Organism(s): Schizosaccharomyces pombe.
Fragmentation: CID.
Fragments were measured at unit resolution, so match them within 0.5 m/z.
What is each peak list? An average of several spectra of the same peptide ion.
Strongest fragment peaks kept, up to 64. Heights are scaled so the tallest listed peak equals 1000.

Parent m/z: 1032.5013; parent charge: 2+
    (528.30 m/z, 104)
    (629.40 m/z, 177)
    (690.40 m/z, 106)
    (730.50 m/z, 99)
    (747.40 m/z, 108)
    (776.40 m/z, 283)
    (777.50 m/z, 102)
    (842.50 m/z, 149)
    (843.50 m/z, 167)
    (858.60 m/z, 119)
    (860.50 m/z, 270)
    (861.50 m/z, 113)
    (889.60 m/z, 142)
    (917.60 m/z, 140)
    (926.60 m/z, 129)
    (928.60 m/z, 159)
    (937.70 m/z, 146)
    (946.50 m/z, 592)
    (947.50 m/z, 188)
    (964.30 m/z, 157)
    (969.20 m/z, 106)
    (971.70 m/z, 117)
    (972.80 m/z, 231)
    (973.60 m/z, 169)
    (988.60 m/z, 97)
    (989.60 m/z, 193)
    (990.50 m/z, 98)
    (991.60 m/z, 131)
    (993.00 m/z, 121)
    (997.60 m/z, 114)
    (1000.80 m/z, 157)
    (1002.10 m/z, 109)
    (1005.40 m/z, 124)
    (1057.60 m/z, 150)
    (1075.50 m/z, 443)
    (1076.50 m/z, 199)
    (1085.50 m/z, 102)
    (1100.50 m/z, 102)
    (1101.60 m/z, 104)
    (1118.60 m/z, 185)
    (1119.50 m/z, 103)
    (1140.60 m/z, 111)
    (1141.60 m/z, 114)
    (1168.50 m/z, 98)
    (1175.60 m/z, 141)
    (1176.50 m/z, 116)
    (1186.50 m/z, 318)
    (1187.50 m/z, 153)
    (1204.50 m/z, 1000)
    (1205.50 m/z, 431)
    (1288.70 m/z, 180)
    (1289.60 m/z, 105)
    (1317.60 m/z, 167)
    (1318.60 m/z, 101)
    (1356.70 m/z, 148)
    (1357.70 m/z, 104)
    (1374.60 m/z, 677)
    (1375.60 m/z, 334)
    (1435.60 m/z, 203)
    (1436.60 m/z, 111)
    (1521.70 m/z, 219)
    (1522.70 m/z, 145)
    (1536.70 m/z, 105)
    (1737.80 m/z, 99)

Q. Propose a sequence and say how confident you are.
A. {"VINDTFGIEEGLM(+15.99)TTVHAT": "high, 99%"}

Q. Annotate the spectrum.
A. 528.30 = y5 | 629.40 = y6 | 690.40 = b6 | 747.40 = b7 | 776.40 = y7 | 777.50 = y7 M+1 | 842.50 = b8-H2O | 843.50 = b8-NH3 | 860.50 = b8 | 861.50 = b8 M+1 | 889.60 = y8 | 926.60 = y17++ | 946.50 = y9 | 947.50 = y9 M+1 | 989.60 = b9 | 990.50 = b9 M+1 | 1075.50 = y10 | 1076.50 = y10 M+1 | 1100.50 = b10-H2O | 1101.60 = b10-NH3 | 1118.60 = b10 | 1119.50 = b10 M+1 | 1175.60 = b11 | 1176.50 = b11 M+1 | 1204.50 = y11 | 1205.50 = y11 M+1 | 1288.70 = b12 | 1289.60 = b12 M+1 | 1317.60 = y12 | 1318.60 = y12 M+1 | 1356.70 = y13-H2O | 1357.70 = y13-H2O M+1 | 1374.60 = y13 | 1375.60 = y13 M+1 | 1435.60 = b13 | 1436.60 = b13 M+1 | 1521.70 = y14 | 1522.70 = y14 M+1 | 1536.70 = b14 | 1737.80 = y16

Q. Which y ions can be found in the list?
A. y5, y6, y7, y8, y9, y10, y11, y12, y13, y14, y16 and y17.

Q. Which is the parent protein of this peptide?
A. Glyceraldehyde-3-phosphate dehydrogenase 2 (gpd3, O43026), residues 163 to 181; it is shared, with other genes numbering 1.